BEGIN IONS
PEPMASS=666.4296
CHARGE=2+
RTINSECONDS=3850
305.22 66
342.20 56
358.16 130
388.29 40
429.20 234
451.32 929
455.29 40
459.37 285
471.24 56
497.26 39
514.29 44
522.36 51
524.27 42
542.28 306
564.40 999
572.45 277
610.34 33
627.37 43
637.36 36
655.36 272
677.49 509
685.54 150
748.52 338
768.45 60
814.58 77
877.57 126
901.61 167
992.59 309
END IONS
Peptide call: LLIDEAILK(tmtpro)
Confidence in the match: confident, 99%
Other possibilities: nothing close
Modified residues: a TMTpro tag on K9 | Precursor mass error: +3.8 ppm | Share of listed intensity explained: 55% | Protein: Serine--tRNA ligase, cytoplasmic (SARS1, P49591) | Residues whose order the peaks leave open: none
Peaks accounted for:
m/z 451.32: y1
m/z 677.49: y3
m/z 748.52: y4
m/z 992.59: y6
m/z 655.36: b6
m/z 429.20: internal-IDEA
m/z 358.16: internal-IDE
m/z 877.57: y5
m/z 768.45: b7
m/z 471.24: internal-LIDE
m/z 342.20: internal-LID
m/z 627.37: a6
m/z 455.29: b4
m/z 637.36: b6-H2O

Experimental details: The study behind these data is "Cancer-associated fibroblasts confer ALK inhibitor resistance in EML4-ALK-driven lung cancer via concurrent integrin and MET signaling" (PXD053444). Sample species: Homo sapiens. Experimental condition: run type: fraction series; extract: whole proteome (no phospho-enrichment); tmt channels: vehicle (DMSO) or ALK inhibitor (AL1), monoculture or coculture with fibroblasts, 4 replicates each; fraction: 13. Digestion of the proteins employed trypsin. Analysis was carried out on Q Exactive.